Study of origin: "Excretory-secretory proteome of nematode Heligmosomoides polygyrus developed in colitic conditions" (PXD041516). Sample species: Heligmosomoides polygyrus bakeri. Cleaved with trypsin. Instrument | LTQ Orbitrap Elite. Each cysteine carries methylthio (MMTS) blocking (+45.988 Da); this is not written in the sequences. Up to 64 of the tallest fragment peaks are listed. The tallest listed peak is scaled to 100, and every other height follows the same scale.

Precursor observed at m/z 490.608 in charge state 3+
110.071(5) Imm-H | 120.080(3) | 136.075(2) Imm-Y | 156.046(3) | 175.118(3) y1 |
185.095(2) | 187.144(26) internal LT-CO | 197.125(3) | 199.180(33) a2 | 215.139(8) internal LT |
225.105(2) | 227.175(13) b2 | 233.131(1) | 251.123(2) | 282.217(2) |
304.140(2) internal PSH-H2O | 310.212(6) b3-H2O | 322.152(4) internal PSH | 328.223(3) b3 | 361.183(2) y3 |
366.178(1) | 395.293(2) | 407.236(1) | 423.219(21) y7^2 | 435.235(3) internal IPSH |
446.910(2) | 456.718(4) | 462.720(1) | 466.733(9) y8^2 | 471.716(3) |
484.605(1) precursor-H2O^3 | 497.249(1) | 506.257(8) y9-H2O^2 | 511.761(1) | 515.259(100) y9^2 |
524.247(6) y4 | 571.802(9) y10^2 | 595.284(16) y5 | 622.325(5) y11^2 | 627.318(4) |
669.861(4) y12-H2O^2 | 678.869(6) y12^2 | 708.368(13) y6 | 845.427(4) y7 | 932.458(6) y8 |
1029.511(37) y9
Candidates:
1. ILTIPSHLAYGER [firm]
PTMs: none; Monoisotopic mass: 1468.8038 Da; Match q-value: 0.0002; Observed mass: 1468.802 Da